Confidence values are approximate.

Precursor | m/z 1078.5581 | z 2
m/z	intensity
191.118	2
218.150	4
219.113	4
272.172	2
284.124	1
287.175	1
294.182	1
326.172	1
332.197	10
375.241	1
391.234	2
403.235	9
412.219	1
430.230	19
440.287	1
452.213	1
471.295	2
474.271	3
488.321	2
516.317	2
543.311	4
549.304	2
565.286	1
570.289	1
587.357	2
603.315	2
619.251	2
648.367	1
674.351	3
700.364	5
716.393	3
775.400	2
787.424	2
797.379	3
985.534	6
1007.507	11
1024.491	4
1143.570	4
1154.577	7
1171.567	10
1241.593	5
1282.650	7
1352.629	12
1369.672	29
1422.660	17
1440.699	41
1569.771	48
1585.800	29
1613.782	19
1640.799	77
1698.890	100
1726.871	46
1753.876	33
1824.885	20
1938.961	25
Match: no confident match
Precursor neutral mass: 2155.102 Da

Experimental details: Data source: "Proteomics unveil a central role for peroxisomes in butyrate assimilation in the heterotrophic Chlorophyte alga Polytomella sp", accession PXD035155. This one is from Polytomella sp. SAG 198.80. Conditions of this sample: strain: SAG 198.80; material: cells; medium: HBP medium with butyrate (1 gC/L); time: exponential growth phase. Digested with trypsin. Which instrument? Q Exactive HF.